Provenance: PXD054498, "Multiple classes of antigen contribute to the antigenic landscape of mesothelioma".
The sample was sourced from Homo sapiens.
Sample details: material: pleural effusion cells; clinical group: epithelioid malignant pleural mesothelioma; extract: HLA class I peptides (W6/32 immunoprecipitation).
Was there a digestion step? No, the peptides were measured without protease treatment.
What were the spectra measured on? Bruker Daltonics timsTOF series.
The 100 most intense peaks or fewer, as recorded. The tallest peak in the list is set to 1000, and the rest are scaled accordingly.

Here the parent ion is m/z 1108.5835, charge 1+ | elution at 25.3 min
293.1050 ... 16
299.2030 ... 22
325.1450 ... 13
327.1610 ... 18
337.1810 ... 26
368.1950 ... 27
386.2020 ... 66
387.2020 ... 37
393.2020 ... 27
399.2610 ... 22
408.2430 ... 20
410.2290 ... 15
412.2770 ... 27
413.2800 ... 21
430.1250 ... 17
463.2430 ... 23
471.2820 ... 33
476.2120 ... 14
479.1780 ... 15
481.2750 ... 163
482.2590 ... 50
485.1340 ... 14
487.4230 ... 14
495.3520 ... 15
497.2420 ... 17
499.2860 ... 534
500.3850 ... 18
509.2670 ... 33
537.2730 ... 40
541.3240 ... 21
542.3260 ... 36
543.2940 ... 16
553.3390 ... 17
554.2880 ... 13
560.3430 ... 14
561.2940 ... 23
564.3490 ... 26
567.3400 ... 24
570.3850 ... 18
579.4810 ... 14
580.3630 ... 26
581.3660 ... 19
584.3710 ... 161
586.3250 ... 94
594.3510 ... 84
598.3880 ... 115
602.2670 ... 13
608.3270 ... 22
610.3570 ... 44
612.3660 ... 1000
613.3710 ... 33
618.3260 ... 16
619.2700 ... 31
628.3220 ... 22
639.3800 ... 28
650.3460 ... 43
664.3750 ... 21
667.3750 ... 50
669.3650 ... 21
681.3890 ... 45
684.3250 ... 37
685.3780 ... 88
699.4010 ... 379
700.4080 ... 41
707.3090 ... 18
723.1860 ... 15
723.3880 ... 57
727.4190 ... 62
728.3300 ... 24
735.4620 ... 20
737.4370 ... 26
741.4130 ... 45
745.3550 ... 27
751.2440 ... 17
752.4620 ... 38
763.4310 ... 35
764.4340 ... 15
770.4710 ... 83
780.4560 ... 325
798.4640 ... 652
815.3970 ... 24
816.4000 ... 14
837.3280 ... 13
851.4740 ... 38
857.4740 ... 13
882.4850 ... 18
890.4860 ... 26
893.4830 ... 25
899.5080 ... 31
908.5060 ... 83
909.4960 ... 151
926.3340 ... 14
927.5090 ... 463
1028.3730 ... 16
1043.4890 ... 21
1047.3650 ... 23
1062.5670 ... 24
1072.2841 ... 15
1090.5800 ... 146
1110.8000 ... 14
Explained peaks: 723.3880 -> y6; 851.4740 -> y7 +K; 908.5060 -> y8 +G; 386.2020 -> b4; 499.2860 -> b5 +L; 612.3660 -> b6 +I; 699.4010 -> b7 +S; 798.4640 -> b8 +V; 927.5090 -> b9 +E; 890.4860 -> y8-H2O; 481.2750 -> b5-H2O; 482.2590 -> b5-NH3; 594.3510 -> b6-H2O; 681.3890 -> b7-H2O; 780.4560 -> b8-H2O; 909.4960 -> b9-H2O; 584.3710 -> a6; 770.4710 -> a8; 899.5080 -> a9; 1090.5800 -> precursor-H2O; 299.2030 -> internal GKL; 413.2800 -> internal LISV; 387.2020 -> b4 isotope; 613.3710 -> b6 isotope; 700.4080 -> b7 isotope
Call: AEGKLISVEY (99%)
Modified residues: none; Formula: C50H81N11O17; Theoretical neutral mass: 1107.5812 Da; Precursor mass error: -4.5 ppm; Matched intensity: 71%; Bond coverage: 8 of 9; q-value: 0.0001; From protein: Sterile alpha motif domain-containing protein 9-like (SAMD9L, Q8IVG5); Protein's organism: Homo sapiens; Residues whose order the peaks leave open: A1-E2